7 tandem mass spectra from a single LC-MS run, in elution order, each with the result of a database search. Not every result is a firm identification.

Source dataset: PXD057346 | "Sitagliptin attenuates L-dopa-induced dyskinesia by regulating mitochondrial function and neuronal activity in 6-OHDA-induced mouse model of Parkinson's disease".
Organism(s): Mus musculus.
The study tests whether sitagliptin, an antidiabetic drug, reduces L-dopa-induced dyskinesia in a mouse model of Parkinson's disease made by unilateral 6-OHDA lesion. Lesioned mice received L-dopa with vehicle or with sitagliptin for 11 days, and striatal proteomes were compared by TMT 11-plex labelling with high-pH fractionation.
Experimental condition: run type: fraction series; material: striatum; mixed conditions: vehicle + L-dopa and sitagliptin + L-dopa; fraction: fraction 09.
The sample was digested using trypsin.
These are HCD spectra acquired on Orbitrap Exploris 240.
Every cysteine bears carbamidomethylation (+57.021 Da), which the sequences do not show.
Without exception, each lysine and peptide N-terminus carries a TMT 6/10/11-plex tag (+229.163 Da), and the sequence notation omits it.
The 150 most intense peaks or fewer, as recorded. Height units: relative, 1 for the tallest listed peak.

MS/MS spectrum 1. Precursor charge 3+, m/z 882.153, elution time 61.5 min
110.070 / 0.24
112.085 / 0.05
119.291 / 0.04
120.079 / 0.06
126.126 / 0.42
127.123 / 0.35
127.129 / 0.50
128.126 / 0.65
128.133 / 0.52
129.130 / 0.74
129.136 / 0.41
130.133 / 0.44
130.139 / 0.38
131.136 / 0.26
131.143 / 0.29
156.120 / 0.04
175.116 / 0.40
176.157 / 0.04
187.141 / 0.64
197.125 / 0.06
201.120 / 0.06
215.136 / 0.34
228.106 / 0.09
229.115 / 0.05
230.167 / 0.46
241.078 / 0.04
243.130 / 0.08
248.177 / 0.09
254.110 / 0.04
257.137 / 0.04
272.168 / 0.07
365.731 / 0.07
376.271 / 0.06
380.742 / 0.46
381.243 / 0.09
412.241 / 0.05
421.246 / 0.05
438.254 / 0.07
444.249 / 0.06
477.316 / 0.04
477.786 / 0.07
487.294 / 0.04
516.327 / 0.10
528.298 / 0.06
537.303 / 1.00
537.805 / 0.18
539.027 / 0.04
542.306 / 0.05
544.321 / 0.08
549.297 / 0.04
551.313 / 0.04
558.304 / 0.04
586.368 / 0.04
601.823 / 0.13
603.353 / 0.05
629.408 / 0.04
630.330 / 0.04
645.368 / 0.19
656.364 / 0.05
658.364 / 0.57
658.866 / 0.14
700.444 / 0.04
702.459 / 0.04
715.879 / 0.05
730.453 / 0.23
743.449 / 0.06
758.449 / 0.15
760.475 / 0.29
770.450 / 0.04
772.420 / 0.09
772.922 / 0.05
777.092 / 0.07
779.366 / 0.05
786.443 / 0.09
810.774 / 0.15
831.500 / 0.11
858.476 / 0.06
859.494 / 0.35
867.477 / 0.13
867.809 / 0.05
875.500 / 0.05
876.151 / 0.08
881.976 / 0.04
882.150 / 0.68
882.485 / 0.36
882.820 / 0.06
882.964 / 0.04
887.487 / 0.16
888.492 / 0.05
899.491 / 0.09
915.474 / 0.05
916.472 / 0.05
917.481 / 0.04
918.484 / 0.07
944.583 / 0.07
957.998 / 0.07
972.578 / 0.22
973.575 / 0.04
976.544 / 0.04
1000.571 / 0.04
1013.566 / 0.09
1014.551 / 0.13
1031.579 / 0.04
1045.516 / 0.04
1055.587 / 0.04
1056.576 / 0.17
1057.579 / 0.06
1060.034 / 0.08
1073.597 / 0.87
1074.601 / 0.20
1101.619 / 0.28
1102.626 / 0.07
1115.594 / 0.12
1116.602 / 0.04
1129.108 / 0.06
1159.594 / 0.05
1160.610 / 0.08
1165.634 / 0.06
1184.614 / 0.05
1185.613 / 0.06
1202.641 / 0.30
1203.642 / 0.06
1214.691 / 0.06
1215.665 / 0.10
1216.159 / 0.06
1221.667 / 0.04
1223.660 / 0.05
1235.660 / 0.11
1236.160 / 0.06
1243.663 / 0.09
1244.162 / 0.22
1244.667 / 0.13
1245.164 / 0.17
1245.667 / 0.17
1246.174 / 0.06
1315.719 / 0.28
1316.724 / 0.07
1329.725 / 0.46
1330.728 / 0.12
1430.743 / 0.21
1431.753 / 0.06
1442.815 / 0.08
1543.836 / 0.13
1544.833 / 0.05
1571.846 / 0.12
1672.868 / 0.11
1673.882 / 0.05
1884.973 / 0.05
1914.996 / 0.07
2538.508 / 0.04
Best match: unknown

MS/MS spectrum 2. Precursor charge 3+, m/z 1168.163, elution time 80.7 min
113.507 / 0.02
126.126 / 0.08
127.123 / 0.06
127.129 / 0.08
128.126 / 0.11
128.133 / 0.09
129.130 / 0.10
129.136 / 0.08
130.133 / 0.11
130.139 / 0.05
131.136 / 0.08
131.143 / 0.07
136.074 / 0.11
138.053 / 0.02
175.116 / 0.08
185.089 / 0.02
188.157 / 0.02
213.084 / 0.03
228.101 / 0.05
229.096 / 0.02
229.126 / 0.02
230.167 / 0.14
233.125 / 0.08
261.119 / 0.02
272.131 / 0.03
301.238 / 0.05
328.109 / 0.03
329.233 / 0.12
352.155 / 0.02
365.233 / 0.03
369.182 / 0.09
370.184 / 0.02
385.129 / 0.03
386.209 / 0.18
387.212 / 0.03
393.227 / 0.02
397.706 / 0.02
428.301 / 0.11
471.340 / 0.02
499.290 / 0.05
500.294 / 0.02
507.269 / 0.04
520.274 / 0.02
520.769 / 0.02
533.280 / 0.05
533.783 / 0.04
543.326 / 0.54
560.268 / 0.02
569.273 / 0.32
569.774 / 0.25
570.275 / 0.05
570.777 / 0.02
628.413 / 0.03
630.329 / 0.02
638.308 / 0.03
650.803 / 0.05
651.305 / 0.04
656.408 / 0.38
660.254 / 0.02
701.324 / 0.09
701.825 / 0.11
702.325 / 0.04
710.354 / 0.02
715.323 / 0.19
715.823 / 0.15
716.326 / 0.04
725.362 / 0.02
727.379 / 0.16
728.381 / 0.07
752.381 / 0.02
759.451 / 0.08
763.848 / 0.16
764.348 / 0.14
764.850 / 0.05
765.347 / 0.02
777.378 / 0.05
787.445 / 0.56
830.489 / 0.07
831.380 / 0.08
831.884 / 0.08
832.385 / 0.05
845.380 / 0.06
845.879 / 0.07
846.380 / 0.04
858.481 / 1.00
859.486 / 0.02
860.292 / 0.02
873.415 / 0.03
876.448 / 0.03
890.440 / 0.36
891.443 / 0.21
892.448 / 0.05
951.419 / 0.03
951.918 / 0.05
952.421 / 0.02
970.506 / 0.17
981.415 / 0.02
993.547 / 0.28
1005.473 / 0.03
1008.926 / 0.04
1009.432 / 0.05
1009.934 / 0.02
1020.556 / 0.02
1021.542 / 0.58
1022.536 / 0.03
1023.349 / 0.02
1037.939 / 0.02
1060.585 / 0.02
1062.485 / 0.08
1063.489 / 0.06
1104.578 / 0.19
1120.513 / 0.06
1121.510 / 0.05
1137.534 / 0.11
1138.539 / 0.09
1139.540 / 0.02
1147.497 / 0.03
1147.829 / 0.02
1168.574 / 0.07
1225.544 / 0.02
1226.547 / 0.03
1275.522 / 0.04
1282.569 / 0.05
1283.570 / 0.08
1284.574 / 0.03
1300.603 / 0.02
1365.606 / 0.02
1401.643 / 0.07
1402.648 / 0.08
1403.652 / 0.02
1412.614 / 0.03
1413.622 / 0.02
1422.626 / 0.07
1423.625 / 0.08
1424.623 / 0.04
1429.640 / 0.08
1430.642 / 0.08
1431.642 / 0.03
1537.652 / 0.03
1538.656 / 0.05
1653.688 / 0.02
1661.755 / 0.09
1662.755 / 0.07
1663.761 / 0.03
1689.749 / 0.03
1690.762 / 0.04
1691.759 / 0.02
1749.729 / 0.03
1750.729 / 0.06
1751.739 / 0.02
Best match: YNMRVEDYEPYPDDGM(+15.99)GYGDYPMLPNR
P(correct): 99%
Lower-ranked matches: none in contention
Formula: C151[13C]4H221N36[15N]O50S3; Calculated mass: 3501.5155 Da; Explained intensity: 54%
Annotated peaks:
- y7, 890.440
- b7^2, 569.273
- b7^2 13C, 569.774
- y7 13C, 891.443
- b9^2, 715.323
- y3, 386.209
- b10^2, 763.848
- y6, 727.379
- b9^2 13C, 715.823
- b10^2 13C, 764.348
- cleaved tag, 230.167
- reporter ion, 130.133
- b7, 1137.534
- immonium Y, 136.074
- reporter ion, 128.126
- reporter ion, 129.130
- b7 13C, 1138.539
- reporter ion, 128.133
- y3-NH3, 369.182
- a11, 1661.755
- reporter ion, 127.129
- reporter ion, 131.136
- b8-NH3, 1283.570
- reporter ion, 129.136
- reporter ion, 126.126
- y13-CH4SO 13C, 1423.625
- y1, 175.116
- a9 13C, 1402.648
- y9, 1062.485
- b9, 1429.640
- b9 13C, 1430.642
- reporter ion, 131.143
- b11^2 13C, 845.879
- a11 13C, 1662.755
- a9, 1401.643
- y13-CH4SO, 1422.626
- y6 13C, 728.381
- y16-CH4SO 13C, 1750.729
- b11^2, 845.380
- reporter ion, 127.123
- b7-NH3, 1120.513
- y9 13C, 1063.489
- b14^2 13C, 1009.432
- b7^2 13C2, 570.275
- b7-NH3 13C, 1121.510
- y11, 1282.569
- b10^2 13C2, 764.850
- reporter ion, 130.139
- b13^2 13C, 951.918
- b8^2, 650.803
- y7 13C2, 892.448
- b4-NH3, 777.378
- y14-CH4SO 13C, 1538.656
- y4, 499.290
- b11 13C, 1690.762
- b14^2, 1008.926
- b9^2 13C2, 716.326
- b11^2 13C2, 846.380
- y13-CH4SO 13C2, 1424.623
- b2, 507.269
- b8^2 13C, 651.305
- y8, 1005.473
- y16-CH4SO, 1749.729
- b5-NH3, 876.448
- y7-NH3, 873.415
- internal PDD, 328.109
- b8-NH3 13C, 1284.574
- y14-CH4SO, 1537.652
- internal MRV, 387.212
- b3, 638.308
- b9 13C2, 1431.642
- y10 13C, 1226.547
- a11 13C2, 1663.761
- b11, 1689.749
- b9-NH3, 1412.614
- internal PDDG, 385.129
- y2-NH3, 272.131
- a1, 365.233
- b13^2, 951.419
- y6-NH3, 710.354
- b8, 1300.603
- b4^2, 397.706
- b13^2 13C2, 952.421
- p^2, 1751.739
- y5, 630.329
- b14^2 13C2, 1009.934
- b9-NH3 13C, 1413.622
- a9 13C2, 1403.652
- y10, 1225.544
- b7^2 13C3, 570.777
- y3-NH3 13C, 370.184
- b10^2 13C3, 765.347
- b7-H2O^2, 560.268
- b1, 393.227
- y4 13C, 500.294
- y12-CH4SO, 1365.606
- b7 13C2, 1139.540
- b11 13C2, 1691.759

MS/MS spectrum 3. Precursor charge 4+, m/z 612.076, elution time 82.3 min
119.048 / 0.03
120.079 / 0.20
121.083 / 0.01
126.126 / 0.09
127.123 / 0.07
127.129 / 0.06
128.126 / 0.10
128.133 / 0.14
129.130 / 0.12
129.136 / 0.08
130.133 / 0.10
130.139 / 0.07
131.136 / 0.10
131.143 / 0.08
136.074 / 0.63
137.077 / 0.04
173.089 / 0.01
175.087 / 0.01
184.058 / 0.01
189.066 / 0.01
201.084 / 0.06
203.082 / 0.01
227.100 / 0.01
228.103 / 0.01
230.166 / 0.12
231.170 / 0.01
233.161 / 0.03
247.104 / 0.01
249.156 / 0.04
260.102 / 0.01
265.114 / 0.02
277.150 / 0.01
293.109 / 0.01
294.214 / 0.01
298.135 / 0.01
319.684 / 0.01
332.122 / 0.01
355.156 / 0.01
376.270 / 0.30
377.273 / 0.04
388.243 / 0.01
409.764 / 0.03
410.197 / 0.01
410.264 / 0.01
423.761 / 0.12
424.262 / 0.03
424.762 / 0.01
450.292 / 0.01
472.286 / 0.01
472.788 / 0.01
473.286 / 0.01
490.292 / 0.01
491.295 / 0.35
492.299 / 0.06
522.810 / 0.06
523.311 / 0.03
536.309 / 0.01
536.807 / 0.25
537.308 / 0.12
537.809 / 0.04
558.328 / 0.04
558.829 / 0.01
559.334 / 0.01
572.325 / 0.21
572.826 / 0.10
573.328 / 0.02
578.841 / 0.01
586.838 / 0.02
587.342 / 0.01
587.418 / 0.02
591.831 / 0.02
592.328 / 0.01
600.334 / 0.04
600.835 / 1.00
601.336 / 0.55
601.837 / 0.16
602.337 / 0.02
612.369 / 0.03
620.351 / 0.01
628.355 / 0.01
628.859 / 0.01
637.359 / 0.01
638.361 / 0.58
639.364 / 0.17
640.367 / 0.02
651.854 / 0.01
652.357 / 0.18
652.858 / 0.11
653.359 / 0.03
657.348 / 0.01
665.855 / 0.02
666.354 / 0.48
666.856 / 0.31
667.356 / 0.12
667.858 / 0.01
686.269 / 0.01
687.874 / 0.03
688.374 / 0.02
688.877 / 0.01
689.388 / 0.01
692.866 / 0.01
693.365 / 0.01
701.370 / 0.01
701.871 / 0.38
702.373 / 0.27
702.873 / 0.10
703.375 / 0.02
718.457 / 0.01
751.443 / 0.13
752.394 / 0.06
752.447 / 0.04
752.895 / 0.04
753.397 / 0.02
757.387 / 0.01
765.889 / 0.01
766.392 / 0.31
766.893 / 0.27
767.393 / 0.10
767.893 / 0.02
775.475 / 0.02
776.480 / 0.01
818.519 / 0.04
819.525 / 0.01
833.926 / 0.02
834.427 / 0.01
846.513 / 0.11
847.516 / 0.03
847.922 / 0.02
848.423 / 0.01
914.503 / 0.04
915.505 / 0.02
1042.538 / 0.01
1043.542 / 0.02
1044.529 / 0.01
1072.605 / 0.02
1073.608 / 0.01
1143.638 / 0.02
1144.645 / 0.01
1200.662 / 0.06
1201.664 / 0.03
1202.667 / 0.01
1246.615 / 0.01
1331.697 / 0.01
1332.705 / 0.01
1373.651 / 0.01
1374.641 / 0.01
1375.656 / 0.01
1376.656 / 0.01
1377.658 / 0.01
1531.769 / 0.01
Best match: KMGAPEAGMAEYLFDK
P(correct): 99%
Lower-ranked matches: none in contention
Formula: C102[13C]12H180N21[15N]3O30S2; Calculated mass: 2444.3052 Da; Explained intensity: 90%; Taxon: Mus musculus
Annotated peaks:
- b8^2, 600.835
- immonium Y, 136.074
- y3, 638.361
- b8^2 13C, 601.336
- b9^2, 666.354
- b10^2, 701.871
- y2, 491.295
- b9^2 13C, 666.856
- b11^2, 766.392
- y1, 376.270
- b10^2 13C, 702.373
- b11^2 13C, 766.893
- b6^2, 536.807
- b7^2, 572.325
- immonium F, 120.079
- y3 13C, 639.364
- b8^2 13C2, 601.837
- reporter ion, 128.133
- y4, 751.443
- b6^2 13C, 537.308
- cleaved tag, 230.166
- b4^2, 423.761
- b9^2 13C2, 667.356
- reporter ion, 129.130
- b4, 846.513
- reporter ion, 131.136
- reporter ion, 130.133
- reporter ion, 128.126
- b11^2 13C2, 767.393
- b7^2 13C, 572.826
- b10^2 13C2, 702.873
- reporter ion, 126.126
- reporter ion, 131.143
- reporter ion, 129.136
- reporter ion, 130.139
- reporter ion, 127.123
- reporter ion, 127.129
- internal EA, 201.084
- b8, 1200.662
- y2 13C, 492.299
- immonium Y 13C, 137.077
- y4 13C, 752.447
- y1 13C, 377.273
- a4, 818.519
- y5, 914.503
- internal YL-CO, 249.156
- b6^2 13C2, 537.809
- b4 13C, 847.516
- b4^2 13C, 424.262
- b8 13C, 1201.664
- b1, 587.418
- y6, 1043.542
- b6, 1072.605
- b3, 775.475
- internal EY-CO, 265.114
- b8-H2O^2, 591.831
- b7^2 13C2, 573.328
- b7, 1143.638
- y3 13C2, 640.367
- y5 13C, 915.505
- b10^2 13C3, 703.375
- b12^2, 847.922
- b8^2 13C3, 602.337
- b11^2 13C3, 767.893
- b2, 718.457
- b9^2 13C3, 667.858
- internal APE, 298.135
- immonium F 13C, 121.083
- internal MG, 189.066
- internal MGA, 260.102
- b5^2, 472.286
- b9-H2O^2, 657.348
- b10-H2O^2, 692.866
- internal PE, 227.100
- b6 13C, 1073.608
- internal EA-CO, 173.089
- internal YL, 277.150
- y3-H2O, 620.351
- b11, 1531.769
- b3^2, 388.243
- a4 13C, 819.525
- b9, 1331.697
- y2-H2O, 473.286
- internal EY, 293.109
- internal MA, 203.082
- b8-H2O^2 13C, 592.328
- internal GAPE, 355.156
- b7 13C, 1144.645
- b1^2, 294.214
- b3 13C, 776.480
- cleaved tag 13C, 231.170
- b10-H2O^2 13C, 693.365
- internal MA-CO, 175.087
- internal MAE, 332.122
- b12^2 13C, 848.423
- b8 13C2, 1202.667
- b5^2 13C, 472.788
- b9 13C, 1332.705
- b11-H2O^2, 757.387
- b4^2 13C2, 424.762
- y3^2, 319.684

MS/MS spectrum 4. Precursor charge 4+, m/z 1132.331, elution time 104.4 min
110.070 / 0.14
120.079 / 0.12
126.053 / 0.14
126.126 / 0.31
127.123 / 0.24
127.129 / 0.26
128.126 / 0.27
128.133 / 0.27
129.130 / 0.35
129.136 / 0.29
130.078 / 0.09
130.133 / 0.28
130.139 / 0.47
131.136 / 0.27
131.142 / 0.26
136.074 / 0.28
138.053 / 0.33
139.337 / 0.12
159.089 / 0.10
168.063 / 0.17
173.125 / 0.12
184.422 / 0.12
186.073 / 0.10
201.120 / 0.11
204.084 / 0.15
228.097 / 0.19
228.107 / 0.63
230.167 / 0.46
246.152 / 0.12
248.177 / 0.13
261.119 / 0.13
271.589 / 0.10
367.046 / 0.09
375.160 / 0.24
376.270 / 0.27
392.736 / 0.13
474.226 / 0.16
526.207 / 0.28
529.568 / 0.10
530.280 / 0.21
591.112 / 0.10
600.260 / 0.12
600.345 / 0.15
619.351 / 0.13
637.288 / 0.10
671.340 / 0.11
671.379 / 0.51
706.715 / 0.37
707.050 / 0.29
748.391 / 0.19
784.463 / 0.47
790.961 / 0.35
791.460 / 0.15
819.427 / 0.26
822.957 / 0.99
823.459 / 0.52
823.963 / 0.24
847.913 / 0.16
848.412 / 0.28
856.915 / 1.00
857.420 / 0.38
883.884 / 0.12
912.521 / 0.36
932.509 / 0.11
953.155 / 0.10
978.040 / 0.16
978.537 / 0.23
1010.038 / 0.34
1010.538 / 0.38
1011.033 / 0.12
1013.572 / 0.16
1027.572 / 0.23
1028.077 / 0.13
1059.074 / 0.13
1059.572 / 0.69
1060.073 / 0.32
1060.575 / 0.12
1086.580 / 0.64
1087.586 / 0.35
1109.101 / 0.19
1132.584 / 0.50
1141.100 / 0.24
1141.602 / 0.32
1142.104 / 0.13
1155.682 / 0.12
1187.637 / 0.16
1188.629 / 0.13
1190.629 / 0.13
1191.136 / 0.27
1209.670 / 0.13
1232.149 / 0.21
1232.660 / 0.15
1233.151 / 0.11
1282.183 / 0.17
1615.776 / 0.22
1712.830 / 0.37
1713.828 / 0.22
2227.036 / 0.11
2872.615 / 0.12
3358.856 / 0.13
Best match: GLAEALQM(+15.99)EVKPYNVYVTVAYPPDTDTPGLAEENK
P(correct): 99%
Lower-ranked matches: none in contention
Formula: C195[13C]12H324N43[15N]3O64S; Calculated mass: 4525.3547 Da; Explained intensity: 65%; Taxon: Mus musculus
Annotated peaks:
- y14^2, 856.915
- b11^2, 822.957
- y8, 1086.580
- b11^2 13C, 823.459
- b5, 671.379
- reporter ion, 130.139
- b6, 784.463
- cleaved tag, 230.167
- y14^2 13C, 857.420
- b14^2 13C, 1010.538
- y14, 1712.830
- b7, 912.521
- reporter ion, 129.130
- y8 13C, 1087.586
- b14^2, 1010.038
- b16^2 13C, 1141.602
- reporter ion, 126.126
- reporter ion, 129.136
- internal PPDTD, 526.207
- reporter ion, 130.133
- immonium Y, 136.074
- y14-H2O^2 13C, 848.412
- reporter ion, 128.126
- reporter ion, 131.136
- b17^2 13C, 1191.136
- reporter ion, 128.133
- y1, 376.270
- reporter ion, 131.142
- reporter ion, 127.129
- y5, 819.427
- b11^2 13C2, 823.963
- b16^2, 1141.100
- internal PYN, 375.160
- reporter ion, 127.123
- y13, 1615.776
- y14 13C, 1713.828
- b18-H2O^2, 1232.149
- y4, 748.391
- b19-NH3^2, 1282.183
- y9, 1187.637
- internal PYNV, 474.226
- y14-H2O^2, 847.913
- b18-H2O^2 13C, 1232.660
- b4, 600.345
- y3, 619.351
- b17^2, 1190.629
- internal PY, 261.119
- b16^2 13C2, 1142.104
- b14^2 13C2, 1011.033
- internal VT-CO, 173.125
- internal VT, 201.120
- b18-H2O^2 13C2, 1233.151
- y6, 932.509
- internal PYNVY, 637.288

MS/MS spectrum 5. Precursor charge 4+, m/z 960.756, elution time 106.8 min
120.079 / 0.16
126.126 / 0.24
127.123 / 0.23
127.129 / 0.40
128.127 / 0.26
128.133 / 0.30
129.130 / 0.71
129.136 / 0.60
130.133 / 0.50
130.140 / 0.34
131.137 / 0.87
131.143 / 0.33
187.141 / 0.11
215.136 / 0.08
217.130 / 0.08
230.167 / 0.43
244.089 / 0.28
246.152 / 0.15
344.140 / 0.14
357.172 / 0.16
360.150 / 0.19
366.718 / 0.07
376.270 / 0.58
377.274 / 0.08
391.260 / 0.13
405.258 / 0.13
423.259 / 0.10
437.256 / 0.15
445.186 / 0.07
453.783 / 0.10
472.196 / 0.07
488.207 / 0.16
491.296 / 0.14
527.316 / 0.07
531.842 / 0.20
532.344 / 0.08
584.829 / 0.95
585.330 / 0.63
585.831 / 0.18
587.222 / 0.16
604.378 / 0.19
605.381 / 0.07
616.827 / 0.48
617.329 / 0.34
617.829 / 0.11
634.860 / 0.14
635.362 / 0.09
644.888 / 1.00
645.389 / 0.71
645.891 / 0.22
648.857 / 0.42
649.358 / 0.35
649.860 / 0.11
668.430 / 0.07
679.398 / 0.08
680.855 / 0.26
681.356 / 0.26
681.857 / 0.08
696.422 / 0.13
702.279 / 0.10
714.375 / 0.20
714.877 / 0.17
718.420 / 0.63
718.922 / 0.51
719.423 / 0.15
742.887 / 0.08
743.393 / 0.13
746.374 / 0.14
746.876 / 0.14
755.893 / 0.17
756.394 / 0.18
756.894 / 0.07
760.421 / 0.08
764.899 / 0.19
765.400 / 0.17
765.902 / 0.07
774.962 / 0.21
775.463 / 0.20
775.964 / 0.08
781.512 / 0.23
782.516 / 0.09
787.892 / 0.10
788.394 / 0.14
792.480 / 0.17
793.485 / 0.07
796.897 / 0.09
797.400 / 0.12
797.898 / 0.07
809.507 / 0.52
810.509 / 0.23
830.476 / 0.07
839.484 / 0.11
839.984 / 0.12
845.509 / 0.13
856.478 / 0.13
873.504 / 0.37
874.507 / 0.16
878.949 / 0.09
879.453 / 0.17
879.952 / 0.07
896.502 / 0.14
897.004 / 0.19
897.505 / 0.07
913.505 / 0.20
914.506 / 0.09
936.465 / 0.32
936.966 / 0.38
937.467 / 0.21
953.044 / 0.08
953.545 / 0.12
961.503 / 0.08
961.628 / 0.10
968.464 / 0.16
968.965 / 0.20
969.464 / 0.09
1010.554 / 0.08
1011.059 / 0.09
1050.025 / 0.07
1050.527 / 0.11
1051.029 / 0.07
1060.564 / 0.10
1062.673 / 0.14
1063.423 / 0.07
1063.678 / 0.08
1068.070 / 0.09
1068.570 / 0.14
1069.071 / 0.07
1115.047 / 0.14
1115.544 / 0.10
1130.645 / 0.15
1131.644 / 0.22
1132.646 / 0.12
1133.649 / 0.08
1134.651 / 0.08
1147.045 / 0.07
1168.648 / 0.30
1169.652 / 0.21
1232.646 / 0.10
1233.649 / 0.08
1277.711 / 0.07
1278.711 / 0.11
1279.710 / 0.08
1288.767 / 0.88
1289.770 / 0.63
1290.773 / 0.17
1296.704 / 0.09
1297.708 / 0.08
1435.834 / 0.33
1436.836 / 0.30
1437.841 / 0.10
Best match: M(+15.99)RNIIPFDQMTIDDLNEIFPETKLDK
P(correct): 99%
Lower-ranked matches: none in contention
Formula: C163[13C]12H282N37[15N]3O51S2; Calculated mass: 3839.0458 Da; Explained intensity: 71%; Taxon: Mus musculus
Annotated peaks:
- y7^2, 644.888
- y7, 1288.767
- reporter ion, 131.137
- y7^2 13C, 645.389
- reporter ion, 129.130
- y7 13C, 1289.770
- y8^2, 718.420
- reporter ion, 129.136
- y1, 376.270
- b5-CH4SO, 809.507
- y8^2 13C, 718.922
- reporter ion, 130.133
- b8^2, 616.827
- cleaved tag, 230.167
- reporter ion, 127.129
- b5, 873.504
- b8^2 13C, 617.329
- reporter ion, 130.140
- reporter ion, 131.143
- y8, 1435.834
- b8-CH4SO, 1168.648
- y8 13C, 1436.836
- reporter ion, 128.133
- internal DQ, 244.089
- b9^2 13C, 681.356
- b9^2, 680.855
- reporter ion, 128.127
- reporter ion, 126.126
- reporter ion, 127.123
- b5-CH4SO 13C, 810.509
- y7^2 13C2, 645.891
- b8-CH4SO 13C, 1169.652
- y9^2, 774.962
- internal PETKLD, 913.505
- y9^2 13C, 775.463
- b14^2 13C, 968.965
- y5^2, 531.842
- y11^2 13C, 897.004
- y3, 604.378
- internal PFD, 360.150
- y7 13C2, 1290.773
- internal LNE, 357.172
- internal PFDQ, 488.207
- immonium F, 120.079
- b14^2, 968.464
- b5 13C, 874.507
- y8^2 13C2, 719.423
- y2^2, 246.152
- b5^2, 437.256
- y11^2, 896.502
- y5, 1062.673
- y14^2 13C, 1068.570
- b10^2, 746.374
- b11-H2O^2 13C, 788.394
- b10^2 13C, 746.876
- internal IDD, 344.140
- y2, 491.296
- b4-NH3, 743.393
- b5-NH3, 856.478
- b4-CH4SO, 696.422
- a5, 845.509
- y12^2 13C, 953.545
- y10^2 13C, 839.984
- b11^2 13C, 797.400
- internal TI-CO, 187.141
- y10^2, 839.484
- b8^2 13C2, 617.829
- b8, 1232.646
- b11-H2O^2, 787.892
- y8 13C2, 1437.841
- b14^2 13C2, 969.464
- internal PETKLD 13C, 914.506
- b9-CH4SO, 1296.704
- b11^2, 796.897
- y14^2, 1068.070
- y13^2 13C, 1011.059
- internal TI, 215.136
- y5 13C, 1063.678
- y12^2, 953.044
- b9-CH4SO 13C, 1297.708
- b8 13C, 1233.649
- y9^2 13C2, 775.964
- y1 13C, 377.274
- b4, 760.421
- y5^2 13C, 532.344
- y13^2, 1010.554
- b9^2 13C2, 681.857
- b11^2 13C2, 797.898
- y10-H2O^2, 830.476
- internal DLNE, 472.196
- internal TIDD, 445.186
- y3 13C, 605.381
- y14^2 13C2, 1069.071
- y11^2 13C2, 897.505

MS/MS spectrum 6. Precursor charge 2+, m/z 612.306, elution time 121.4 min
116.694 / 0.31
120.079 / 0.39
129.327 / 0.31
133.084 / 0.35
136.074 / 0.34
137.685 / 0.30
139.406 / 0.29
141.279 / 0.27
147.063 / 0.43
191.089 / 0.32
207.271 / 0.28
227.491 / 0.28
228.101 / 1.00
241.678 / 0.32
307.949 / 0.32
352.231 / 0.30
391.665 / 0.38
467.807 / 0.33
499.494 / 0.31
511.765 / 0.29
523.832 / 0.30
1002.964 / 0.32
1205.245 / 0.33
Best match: no reliable match

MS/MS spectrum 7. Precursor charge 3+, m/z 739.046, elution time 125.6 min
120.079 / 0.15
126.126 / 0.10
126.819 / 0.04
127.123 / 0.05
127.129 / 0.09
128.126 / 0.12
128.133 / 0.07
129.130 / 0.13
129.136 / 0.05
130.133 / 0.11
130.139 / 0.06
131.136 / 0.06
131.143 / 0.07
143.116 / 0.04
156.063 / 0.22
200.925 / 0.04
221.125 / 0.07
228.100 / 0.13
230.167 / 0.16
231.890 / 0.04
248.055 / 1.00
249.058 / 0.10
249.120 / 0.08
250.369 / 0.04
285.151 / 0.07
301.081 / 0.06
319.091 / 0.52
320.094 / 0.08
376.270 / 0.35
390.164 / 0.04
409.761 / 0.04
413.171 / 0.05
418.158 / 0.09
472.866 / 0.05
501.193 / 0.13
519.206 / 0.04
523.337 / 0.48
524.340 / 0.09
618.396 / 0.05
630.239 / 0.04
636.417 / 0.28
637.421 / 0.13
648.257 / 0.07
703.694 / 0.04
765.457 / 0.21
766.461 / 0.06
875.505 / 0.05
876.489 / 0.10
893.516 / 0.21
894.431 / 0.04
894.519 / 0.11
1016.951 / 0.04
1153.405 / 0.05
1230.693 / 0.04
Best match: no peptide assigned